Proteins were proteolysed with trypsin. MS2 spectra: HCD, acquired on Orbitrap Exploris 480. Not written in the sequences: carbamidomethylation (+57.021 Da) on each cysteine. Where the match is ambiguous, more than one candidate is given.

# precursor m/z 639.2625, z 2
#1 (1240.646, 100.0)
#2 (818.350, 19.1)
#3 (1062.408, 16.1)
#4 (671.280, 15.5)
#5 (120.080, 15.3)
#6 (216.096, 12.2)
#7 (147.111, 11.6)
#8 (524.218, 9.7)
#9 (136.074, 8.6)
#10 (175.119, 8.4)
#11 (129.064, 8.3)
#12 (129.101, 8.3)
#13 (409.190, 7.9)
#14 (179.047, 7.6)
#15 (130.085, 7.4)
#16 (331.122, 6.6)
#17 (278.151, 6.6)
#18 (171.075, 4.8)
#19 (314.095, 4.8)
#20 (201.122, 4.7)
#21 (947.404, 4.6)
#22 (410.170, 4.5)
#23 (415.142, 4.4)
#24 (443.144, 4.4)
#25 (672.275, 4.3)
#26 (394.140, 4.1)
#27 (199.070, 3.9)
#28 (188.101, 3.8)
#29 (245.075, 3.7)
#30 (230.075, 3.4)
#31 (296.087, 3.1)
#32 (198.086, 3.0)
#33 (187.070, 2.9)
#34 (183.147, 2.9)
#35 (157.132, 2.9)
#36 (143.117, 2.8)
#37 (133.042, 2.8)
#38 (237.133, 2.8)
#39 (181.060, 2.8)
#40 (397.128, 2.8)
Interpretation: TNDEFFDMMK
Posterior probability: 0.99
Could also be: none found
PTMs: none
Formula: C55H80N12O19S2
Precursor mass error: +0.0 ppm
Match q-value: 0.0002
Measured neutral mass: 1276.510 Da
Residues the ladder does not order: T1-N2
Fragment matches:
147.111	y1
278.151	y2
409.190	y3
524.218	y4
671.280	y5
818.350	y6
1062.408	y8
216.096	b2
331.122	b3
129.101	y1-H2O
130.085	y1-NH3
198.086	b2-H2O
199.070	b2-NH3
314.095	b3-NH3
188.101	a2
230.075	internal ND
245.075	internal DE
394.140	internal FDM
410.170	internal FFD
120.080	immonium F